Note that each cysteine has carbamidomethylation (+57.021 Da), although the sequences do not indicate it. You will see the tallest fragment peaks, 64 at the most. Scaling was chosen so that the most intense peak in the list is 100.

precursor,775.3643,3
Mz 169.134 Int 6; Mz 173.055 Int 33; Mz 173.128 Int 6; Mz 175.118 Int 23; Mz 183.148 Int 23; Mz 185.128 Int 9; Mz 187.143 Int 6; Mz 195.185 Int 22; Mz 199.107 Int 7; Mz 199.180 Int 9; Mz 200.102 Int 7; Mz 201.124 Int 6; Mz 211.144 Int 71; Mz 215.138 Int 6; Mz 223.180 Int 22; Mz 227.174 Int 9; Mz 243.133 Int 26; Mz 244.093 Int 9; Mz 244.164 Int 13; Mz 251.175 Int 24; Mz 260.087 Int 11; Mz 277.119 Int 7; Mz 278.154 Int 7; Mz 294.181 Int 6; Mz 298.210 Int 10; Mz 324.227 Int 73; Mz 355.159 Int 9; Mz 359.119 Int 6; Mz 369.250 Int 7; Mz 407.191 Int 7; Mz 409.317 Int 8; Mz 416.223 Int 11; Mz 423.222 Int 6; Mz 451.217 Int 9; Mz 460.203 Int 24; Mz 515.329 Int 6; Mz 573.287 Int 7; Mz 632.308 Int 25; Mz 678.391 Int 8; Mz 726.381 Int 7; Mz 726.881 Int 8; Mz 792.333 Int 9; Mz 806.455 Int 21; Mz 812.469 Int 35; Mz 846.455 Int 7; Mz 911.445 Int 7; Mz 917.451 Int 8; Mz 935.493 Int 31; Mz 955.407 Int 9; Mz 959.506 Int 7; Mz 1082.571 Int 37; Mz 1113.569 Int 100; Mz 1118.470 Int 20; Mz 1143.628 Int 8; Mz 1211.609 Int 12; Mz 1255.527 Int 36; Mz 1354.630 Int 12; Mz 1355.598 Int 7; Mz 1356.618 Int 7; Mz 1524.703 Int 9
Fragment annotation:
| m/z | ion |
|---|---|
| 278.154 | y2 +MK |
| 632.308 | y5 +PEQ |
| 792.333 | y6 +C |
| 955.407 | y7 +Y |
| 1118.470 | y8 +Y |
| 1255.527 | y9 +H |
| 1524.703 | y12 +AVV |
| 911.445 | y15(2+) +ALL |
| 173.055 | b2 +DG |
| 260.087 | b3 +S |
First choice: DGSDGAALLAVVHYYCPEQMK
Estimated confidence: secure, 99%
Modified residues: only the fixed ones; Molecular formula: C101H154N26O33S2; Precursor mass error: +4.2 ppm; Backbone bonds with an ion: 10 of 20; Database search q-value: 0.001; From protein: Calmodulin-regulated spectrin-associated protein 1 (Camsap1, A2AHC3); Measured neutral mass: 2323.071 Da

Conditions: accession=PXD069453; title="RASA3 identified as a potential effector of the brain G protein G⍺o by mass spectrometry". The material is from Mus musculus. Recorded for this sample: material: whole brain lysate immunoprecipitate; treatment: anti-Gαo IP, GDP; dose: 100 µM nucleotide; extract: gel plug in-gel tryptic digest. Protein digestion was performed with trypsin. Acquisition was done on Q Exactive Plus.